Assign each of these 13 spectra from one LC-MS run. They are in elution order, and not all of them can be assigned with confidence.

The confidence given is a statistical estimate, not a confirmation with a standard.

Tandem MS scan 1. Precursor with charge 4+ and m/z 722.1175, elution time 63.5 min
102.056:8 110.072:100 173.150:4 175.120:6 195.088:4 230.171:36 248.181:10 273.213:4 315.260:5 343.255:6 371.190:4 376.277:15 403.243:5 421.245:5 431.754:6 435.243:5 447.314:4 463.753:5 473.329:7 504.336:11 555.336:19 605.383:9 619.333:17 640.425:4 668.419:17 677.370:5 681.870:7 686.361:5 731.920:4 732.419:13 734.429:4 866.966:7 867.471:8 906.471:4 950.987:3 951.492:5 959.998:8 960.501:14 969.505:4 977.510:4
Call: [TMT6plex]-LM[Oxidation]ELHGEGGSS[Phospho]GK[TMT6plex]AAGDETGAK[TMT6plex]
ID confidence: 0.55
Other possibilities: [TMT6plex]-LM[Oxidation]ELHGEGGS[Phospho]SGK[TMT6plex]AAGDETGAK[TMT6plex] (0.45)
The peaks do not settle the modification site.
Observed mass: 2884.441 Da
Assigned peaks, taking the likeliest candidate:
376.277  y1
447.314  y2
504.336  y3
605.383  y4
734.429  y5
906.471  y7
977.510  y8
731.920  y11²⁺
343.255  b1
619.333  b3
732.419  b4
435.243  b5²⁺
463.753  b6²⁺
866.966  y15-H3PO4²⁺
959.998  y17-H3PO4²⁺
555.336  b3-CH4SO
668.419  b4-CH4SO
315.260  a1
195.088  internal HG
102.056  Imm-E
110.072  Imm-H
230.171  intact tag
867.471  y15-H3PO4²⁺ iso1
960.501  y17-H3PO4²⁺ iso1

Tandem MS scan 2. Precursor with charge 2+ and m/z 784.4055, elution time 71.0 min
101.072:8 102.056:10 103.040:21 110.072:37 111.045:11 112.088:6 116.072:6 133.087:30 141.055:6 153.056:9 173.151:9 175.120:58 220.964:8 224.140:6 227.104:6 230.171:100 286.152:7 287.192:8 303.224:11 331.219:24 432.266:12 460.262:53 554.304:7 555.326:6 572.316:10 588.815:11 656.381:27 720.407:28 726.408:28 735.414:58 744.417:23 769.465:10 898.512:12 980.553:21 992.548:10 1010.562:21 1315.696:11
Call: [TMT6plex]-TEPVLES[Phospho]SLQR
ID confidence: 0.60
Other possibilities: [TMT6plex]-TEPVLESS[Phospho]LQR (0.40)
The peaks do not settle the modification site.
Observed mass: 1566.796 Da
Assigned peaks, taking the likeliest candidate:
175.120  y1
331.219  b1
460.262  b2
656.381  b4
769.465  b5
898.512  b6
286.152  y2-NH3
572.316  y5-H3PO4
1010.562  y9-H3PO4
303.224  a1
432.266  a2
735.414  prec-H3PO4²⁺
227.104  internal EP
101.072  Imm-Q
102.056  Imm-E
112.088  Imm-R-NH3
230.171  intact tag

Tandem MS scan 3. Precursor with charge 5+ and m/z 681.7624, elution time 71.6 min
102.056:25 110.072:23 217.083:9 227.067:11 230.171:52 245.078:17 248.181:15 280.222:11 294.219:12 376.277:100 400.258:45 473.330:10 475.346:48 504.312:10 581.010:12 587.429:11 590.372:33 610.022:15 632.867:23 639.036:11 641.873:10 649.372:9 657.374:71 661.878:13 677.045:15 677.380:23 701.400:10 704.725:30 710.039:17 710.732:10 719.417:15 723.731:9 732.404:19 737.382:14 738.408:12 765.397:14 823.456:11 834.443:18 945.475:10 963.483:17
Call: [TMT6plex]-K[TMT6plex]PDGVK[TMT6plex]ES[Phospho]TESSNTTIEDEDVK[TMT6plex]
ID confidence: 0.20
Other possibilities: [TMT6plex]-K[TMT6plex]PDGVK[TMT6plex]ESTESS[Phospho]NTTIEDEDVK[TMT6plex] (0.20); [TMT6plex]-K[TMT6plex]PDGVK[TMT6plex]ESTES[Phospho]SNTTIEDEDVK[TMT6plex] (0.20); [TMT6plex]-K[TMT6plex]PDGVK[TMT6plex]ESTESSNT[Phospho]TIEDEDVK[TMT6plex] (0.10)
The peaks do not settle the modification site.
Observed mass: 3403.776 Da
Assigned peaks, taking the likeliest candidate:
376.277  y1
475.346  y2
590.372  y3
719.417  y4
834.443  y5
963.483  y6
587.429  b1
294.219  b1²⁺
400.258  b3²⁺
701.400  y4-H2O
945.475  y6-H2O
102.056  Imm-E
230.171  intact tag

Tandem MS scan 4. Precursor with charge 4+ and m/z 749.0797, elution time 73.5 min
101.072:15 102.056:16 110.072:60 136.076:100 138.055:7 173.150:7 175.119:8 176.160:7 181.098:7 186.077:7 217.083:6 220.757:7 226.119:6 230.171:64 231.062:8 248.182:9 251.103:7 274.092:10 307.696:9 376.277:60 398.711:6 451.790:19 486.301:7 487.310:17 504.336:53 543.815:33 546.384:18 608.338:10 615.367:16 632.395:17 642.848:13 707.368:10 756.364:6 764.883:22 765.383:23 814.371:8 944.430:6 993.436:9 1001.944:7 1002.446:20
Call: [TMT6plex]-K[TMT6plex]SLDS[Phospho]DES[Phospho]EDEDDDYQQK[TMT6plex]
ID confidence: 0.65
Other possibilities: [TMT6plex]-K[TMT6plex]SLDS[Phospho]DESEDEDDDY[Phospho]QQK[TMT6plex] (0.25)
The peaks do not settle the modification site.
Observed mass: 2992.290 Da
Assigned peaks, taking the likeliest candidate:
376.277  y1
504.336  y2
632.395  y3
451.790  b4²⁺
487.310  y2-NH3
615.367  y3-NH3
486.301  b5-H3PO4²⁺
543.815  b6-H3PO4²⁺
608.338  b7-H3PO4²⁺
756.364  b9-H3PO4²⁺
993.436  b13-H3PO4²⁺
231.062  internal DD
101.072  Imm-Q
102.056  Imm-E
136.076  Imm-Y
230.171  intact tag

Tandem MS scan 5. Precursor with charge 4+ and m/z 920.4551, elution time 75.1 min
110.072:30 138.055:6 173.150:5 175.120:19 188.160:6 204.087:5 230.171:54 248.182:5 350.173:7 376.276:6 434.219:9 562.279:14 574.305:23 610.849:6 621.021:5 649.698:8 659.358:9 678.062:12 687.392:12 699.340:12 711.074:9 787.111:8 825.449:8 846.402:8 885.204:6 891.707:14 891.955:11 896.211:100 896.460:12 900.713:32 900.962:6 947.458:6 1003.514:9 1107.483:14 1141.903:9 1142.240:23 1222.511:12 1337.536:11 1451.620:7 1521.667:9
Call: [TMT6plex]-GTADETSK[TMT6plex]S[Phospho]GK[TMT6plex]QSIAIDDC[Carbamidomethyl]TFHQC[Carbamidomethyl]VR
ID confidence: 0.30
Other possibilities: [TMT6plex]-GTADET[Phospho]SK[TMT6plex]SGK[TMT6plex]QSIAIDDC[Carbamidomethyl]TFHQC[Carbamidomethyl]VR (0.25); [TMT6plex]-GTADETS[Phospho]K[TMT6plex]SGK[TMT6plex]QSIAIDDC[Carbamidomethyl]TFHQC[Carbamidomethyl]VR (0.25); [TMT6plex]-GTADETSK[TMT6plex]SGK[TMT6plex]QS[Phospho]IAIDDC[Carbamidomethyl]TFHQC[Carbamidomethyl]VR (0.10)
The peaks do not settle the modification site.
Observed mass: 3677.791 Da
Assigned peaks, taking the likeliest candidate:
175.120  y1
434.219  y3
562.279  y4
699.340  y5
350.173  y5²⁺
846.402  y6
947.458  y7
1107.483  y8
1222.511  y9
1337.536  y10
1521.667  y12
574.305  b4
659.358  b9-H3PO4²⁺
110.072  Imm-H
230.171  intact tag

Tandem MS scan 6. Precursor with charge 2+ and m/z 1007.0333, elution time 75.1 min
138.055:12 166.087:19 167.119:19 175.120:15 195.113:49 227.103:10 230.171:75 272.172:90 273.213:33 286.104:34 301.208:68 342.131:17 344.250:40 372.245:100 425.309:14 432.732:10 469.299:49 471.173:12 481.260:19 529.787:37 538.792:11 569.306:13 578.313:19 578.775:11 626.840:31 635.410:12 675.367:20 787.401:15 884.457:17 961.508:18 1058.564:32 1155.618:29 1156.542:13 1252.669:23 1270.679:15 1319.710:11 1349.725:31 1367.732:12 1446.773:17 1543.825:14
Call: [TMT6plex]-AAPPPPPPPPPLESS[Phospho]PR
ID confidence: 0.90
Other possibilities: [TMT6plex]-AAPPPPPPPPPLES[Phospho]SPR (0.10)
The peaks do not settle the modification site.
PTMs: a TMT 6/10/11-plex tag on the N-terminus and phosphorylation on S15
Formula: C87[13C]4H143N21[15N]O27P
Observed mass: 2012.052 Da
Assigned peaks, taking the likeliest candidate:
175.120  y1
272.172  y2
1156.542  y10
578.775  y10²⁺
301.208  b1
372.245  b2
469.299  b3
432.732  y8-H3PO4²⁺
961.508  y9-H3PO4
481.260  y9-H3PO4²⁺
1058.564  y10-H3PO4
529.787  y10-H3PO4²⁺
1155.618  y11-H3PO4
578.313  y11-H3PO4²⁺
1252.669  y12-H3PO4
626.840  y12-H3PO4²⁺
1349.725  y13-H3PO4
675.367  y13-H3PO4²⁺
1446.773  y14-H3PO4
1543.825  y15-H3PO4
273.213  a1
344.250  a2
167.119  internal PP-CO
195.113  internal PP
230.171  intact tag

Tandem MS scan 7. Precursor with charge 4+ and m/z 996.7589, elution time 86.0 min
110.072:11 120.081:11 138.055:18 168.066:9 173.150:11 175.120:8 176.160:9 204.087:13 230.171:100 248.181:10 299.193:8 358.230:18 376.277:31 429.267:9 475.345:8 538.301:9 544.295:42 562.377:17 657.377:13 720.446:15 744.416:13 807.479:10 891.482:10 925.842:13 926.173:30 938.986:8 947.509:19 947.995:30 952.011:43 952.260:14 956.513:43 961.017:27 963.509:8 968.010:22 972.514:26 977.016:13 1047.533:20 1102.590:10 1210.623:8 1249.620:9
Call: [TMT6plex]-QADLSFSS[Phospho]PVEM[Oxidation]K[TMT6plex]NEK[TMT6plex]SEEEQSSASVK[TMT6plex]
ID confidence: 0.70
Other possibilities: [TMT6plex]-QADLSFS[Phospho]SPVEM[Oxidation]K[TMT6plex]NEK[TMT6plex]SEEEQSSASVK[TMT6plex] (0.25); [TMT6plex]-QADLSFSSPVEM[Oxidation]K[TMT6plex]NEK[TMT6plex]S[Phospho]EEEQSSASVK[TMT6plex] (0.05)
The peaks do not settle the modification site.
Observed mass: 3983.006 Da
Assigned peaks, taking the likeliest candidate:
376.277  y1
475.345  y2
562.377  y3
720.446  y5
807.479  y6
358.230  b1
429.267  b2
544.295  b3
657.377  b4
744.416  b5
891.482  b6
1047.533  b8-H3PO4
120.081  Imm-F
230.171  intact tag

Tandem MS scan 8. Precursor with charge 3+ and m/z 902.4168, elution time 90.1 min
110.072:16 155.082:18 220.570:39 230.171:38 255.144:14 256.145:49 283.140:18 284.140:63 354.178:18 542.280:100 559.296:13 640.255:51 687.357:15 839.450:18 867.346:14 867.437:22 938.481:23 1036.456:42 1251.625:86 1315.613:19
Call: [TMT6plex]-GAS[Phospho]DPEVAPWAPGGAAGM[Oxidation]AGAGAGAGAR
ID confidence: 0.60
Observed mass: 2704.229 Da
Assigned peaks:
559.296  y7
687.357  y9
1315.613  y17
640.255  b4
1036.456  b8
1251.625  y17-CH4SO
542.280  b4-H3PO4
867.437  b7-H3PO4
938.481  b8-H3PO4
155.082  internal PG
256.145  internal PW-CO
283.140  internal APGG
284.140  internal PW
354.178  internal PGGAA
230.171  intact tag

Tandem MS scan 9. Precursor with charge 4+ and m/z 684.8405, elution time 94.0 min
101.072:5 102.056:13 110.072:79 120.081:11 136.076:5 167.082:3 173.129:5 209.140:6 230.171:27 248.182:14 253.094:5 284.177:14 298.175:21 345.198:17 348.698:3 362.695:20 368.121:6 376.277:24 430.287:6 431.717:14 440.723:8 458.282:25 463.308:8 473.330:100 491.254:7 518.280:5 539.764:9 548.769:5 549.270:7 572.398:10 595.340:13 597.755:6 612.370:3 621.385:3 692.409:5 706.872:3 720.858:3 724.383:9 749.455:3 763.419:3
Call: [TMT6plex]-DLHES[Phospho]SFSLSGSQIDDHVPK[TMT6plex]
ID confidence: 0.40
Other possibilities: [TMT6plex]-DLHESS[Phospho]FSLSGSQIDDHVPK[TMT6plex] (0.40)
The peaks do not settle the modification site.
Observed mass: 2735.333 Da
Assigned peaks, taking the likeliest candidate:
376.277  y1
473.330  y2
572.398  y3
345.198  b1
458.282  b2
595.340  b3
298.175  b3²⁺
724.383  b4
362.695  b4²⁺
440.723  b6-H3PO4²⁺
597.755  b8-H2O²⁺
430.287  a2
253.094  internal DH
368.121  internal DDH
101.072  Imm-Q
102.056  Imm-E
110.072  Imm-H
120.081  Imm-F
230.171  intact tag

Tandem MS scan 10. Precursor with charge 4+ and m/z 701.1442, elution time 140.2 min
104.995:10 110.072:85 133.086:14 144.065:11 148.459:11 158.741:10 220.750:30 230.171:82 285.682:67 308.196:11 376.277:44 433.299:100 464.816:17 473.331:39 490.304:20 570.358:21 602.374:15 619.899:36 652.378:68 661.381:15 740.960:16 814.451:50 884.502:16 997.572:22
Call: [TMT6plex]-VLK[TMT6plex]EPVNLEGDDAS[Phospho]LIHGK[TMT6plex]
ID confidence: 0.90
PTMs: a TMT 6/10/11-plex tag on the N-terminus, a TMT 6/10/11-plex tag on K3, phosphorylation on S14 and a TMT 6/10/11-plex tag on K19
Formula: C113[13C]12H209N27[15N]3O39P
Observed mass: 2800.548 Da
Assigned peaks:
376.277  y1
433.299  y2
570.358  y3
285.682  y3²⁺
464.816  b4²⁺
619.899  b7²⁺
740.960  b9²⁺
884.502  b12²⁺
110.072  Imm-H
230.171  intact tag

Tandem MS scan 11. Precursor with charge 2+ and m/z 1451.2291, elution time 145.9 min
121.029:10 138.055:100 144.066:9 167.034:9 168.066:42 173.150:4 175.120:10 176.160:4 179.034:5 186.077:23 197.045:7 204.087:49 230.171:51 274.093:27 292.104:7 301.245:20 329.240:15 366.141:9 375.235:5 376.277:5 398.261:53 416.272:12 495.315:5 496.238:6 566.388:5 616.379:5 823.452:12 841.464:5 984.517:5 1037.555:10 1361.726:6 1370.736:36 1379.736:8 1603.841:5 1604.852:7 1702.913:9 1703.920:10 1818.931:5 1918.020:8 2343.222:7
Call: [TMT6plex]-VS[Phospho]PVNDVDVGVYQLM[Oxidation]QSEQLLSR
ID confidence: 0.90
PTMs: a TMT 6/10/11-plex tag on the N-terminus, phosphorylation on S2 and oxidation on M15
Formula: C119[13C]4H203N31[15N]O44PS
Observed mass: 2900.444 Da
Assigned peaks:
175.120  y1
375.235  y3
616.379  y5
329.240  b1
496.238  b2
1603.841  y14-CH4SO
1702.913  y15-CH4SO
398.261  b2-H3PO4
495.315  b3-H3PO4
823.452  b6-H3PO4
1037.555  b8-H3PO4
301.245  a1
230.171  intact tag
1604.852  y14-CH4SO iso1
1703.920  y15-CH4SO iso1

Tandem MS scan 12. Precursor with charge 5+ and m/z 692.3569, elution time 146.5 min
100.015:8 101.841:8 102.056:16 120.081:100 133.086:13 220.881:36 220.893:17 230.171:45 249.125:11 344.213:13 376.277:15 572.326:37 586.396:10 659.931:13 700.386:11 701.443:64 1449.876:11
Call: [TMT6plex]-NIDQS[Phospho]EFEGFSFVNSEFLK[TMT6plex]PEVK[TMT6plex]
ID confidence: 0.50
Other possibilities: [TMT6plex]-NIDQSEFEGFS[Phospho]FVNSEFLK[TMT6plex]PEVK[TMT6plex] (0.20); [TMT6plex]-NIDQSEFEGFSFVNS[Phospho]EFLK[TMT6plex]PEVK[TMT6plex] (0.20)
The peaks do not settle the modification site.
Observed mass: 3456.748 Da
Assigned peaks, taking the likeliest candidate:
376.277  y1
701.443  y4
586.396  y6²⁺
659.931  y7²⁺
344.213  b1
572.326  b3
700.386  b4
102.056  Imm-E
120.081  Imm-F
230.171  intact tag

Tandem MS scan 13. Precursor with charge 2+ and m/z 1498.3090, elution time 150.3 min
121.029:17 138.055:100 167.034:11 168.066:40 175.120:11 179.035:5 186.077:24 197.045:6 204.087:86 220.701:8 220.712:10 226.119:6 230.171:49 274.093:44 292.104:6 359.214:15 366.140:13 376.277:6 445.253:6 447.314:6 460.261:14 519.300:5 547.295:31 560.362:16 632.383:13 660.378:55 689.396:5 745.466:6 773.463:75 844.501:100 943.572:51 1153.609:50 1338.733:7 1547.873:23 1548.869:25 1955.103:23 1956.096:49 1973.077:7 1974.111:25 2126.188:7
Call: [TMT6plex]-ETSLLAVPGALS[Phospho]PLAIPNAAAAAAAAAAGR
ID confidence: 0.90
PTMs: a TMT 6/10/11-plex tag on the N-terminus and phosphorylation on S12
Formula: C126[13C]4H221N35[15N]O42P
Observed mass: 2994.603 Da
Assigned peaks:
175.120  y1
445.253  y5
1153.609  y14
1547.873  y18
359.214  b1
460.261  b2
547.295  b3
660.378  b4
773.463  b5
844.501  b6
943.572  b7
1955.103  y23-H3PO4
519.300  a3
632.383  a4
745.466  a5
226.119  internal PGA
230.171  intact tag
1548.869  y18 iso1
1956.096  y23-H3PO4 iso1

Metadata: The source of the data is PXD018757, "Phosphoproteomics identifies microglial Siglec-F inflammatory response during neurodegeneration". The origin of the sample is Mus musculus. Phosphoproteomics of mouse models of neurodegeneration (CK-p25, 5XFAD, Tau P301S) in hippocampus and cortex, compared with wild-type or control mice. TMT-multiplexed peptides were enriched for phosphotyrosine, MAPK/CDK substrate motifs or global phosphopeptides. The sample: method: TMT labelled, phosphopeptide enrichment, LC-MS/MS. Protease: trypsin. Frag. method: HCD.